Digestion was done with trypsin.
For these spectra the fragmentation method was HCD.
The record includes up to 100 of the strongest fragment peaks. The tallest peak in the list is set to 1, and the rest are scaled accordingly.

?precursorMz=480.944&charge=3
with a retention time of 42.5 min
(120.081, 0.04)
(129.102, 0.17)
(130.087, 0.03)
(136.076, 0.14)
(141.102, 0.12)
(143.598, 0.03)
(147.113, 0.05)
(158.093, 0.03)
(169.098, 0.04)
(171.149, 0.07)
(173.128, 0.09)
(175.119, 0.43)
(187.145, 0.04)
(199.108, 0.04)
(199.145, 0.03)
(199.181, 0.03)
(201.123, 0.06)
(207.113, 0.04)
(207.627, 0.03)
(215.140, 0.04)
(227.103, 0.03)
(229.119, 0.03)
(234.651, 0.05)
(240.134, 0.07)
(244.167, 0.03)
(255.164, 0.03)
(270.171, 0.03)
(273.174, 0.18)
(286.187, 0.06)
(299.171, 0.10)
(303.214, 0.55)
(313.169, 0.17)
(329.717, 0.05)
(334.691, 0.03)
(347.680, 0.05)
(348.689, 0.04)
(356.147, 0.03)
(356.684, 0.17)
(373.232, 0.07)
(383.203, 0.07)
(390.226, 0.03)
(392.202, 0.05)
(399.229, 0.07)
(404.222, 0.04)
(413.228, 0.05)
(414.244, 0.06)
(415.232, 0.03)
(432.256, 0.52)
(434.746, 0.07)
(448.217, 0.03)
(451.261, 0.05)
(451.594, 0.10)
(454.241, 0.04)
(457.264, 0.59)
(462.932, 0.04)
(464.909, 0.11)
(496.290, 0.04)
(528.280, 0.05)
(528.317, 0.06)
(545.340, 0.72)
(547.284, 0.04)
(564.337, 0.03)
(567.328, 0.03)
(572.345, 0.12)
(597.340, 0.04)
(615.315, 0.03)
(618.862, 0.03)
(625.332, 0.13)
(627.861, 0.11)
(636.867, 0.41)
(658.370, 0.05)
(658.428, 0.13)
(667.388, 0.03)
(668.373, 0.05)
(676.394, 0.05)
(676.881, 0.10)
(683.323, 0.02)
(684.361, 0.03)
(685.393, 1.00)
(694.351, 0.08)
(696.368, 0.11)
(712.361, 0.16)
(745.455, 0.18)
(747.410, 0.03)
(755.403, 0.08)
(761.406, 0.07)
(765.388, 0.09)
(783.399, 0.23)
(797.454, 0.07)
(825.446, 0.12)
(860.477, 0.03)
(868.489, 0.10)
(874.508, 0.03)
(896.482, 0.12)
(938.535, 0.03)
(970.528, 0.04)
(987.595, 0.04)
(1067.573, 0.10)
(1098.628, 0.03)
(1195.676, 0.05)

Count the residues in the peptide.
The peptide has 12 residues.

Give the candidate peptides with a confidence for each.
  APERLESLLEKR	0.99

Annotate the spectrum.
685.393 -> y11^2, 545.340 -> y4, 457.264 -> y11^3, 303.214 -> y2, 432.256 -> y3, 175.119 -> y1, 636.867 -> y10^2, 783.399 -> b7, 745.455 -> y6, 273.174 -> y4^2, 712.361 -> internal-PERLES, 658.428 -> y5, 625.332 -> internal-PERLE, 141.102 -> a2, 896.482 -> b8, 572.345 -> y9^2, 627.861 -> y10-H2O^2, 696.368 -> b6, 676.881 -> y11-NH3^2, 868.489 -> a8, 765.388 -> b7-H2O, 173.128 -> internal-SL-CO, 755.403 -> a7, 373.232 -> y6^2, 383.203 -> internal-PER, 414.244 -> y3-H2O, 286.187 -> y2-NH3, 528.317 -> y4-NH3, 201.123 -> internal-SL, 676.394 -> y11-H2O^2, 668.373 -> a6, 392.202 -> b7^2, 528.280 -> internal-ERLE, 329.717 -> y5^2, 169.098 -> b2, 348.689 -> b6^2, 199.108 -> internal-PE-CO, 496.290 -> internal-PERL, 454.241 -> b4, 415.232 -> y3-NH3, 227.103 -> internal-PE, 158.093 -> y1-NH3, 207.627 -> y3-H2O^2, 567.328 -> b5, 143.598 -> y2-NH3^2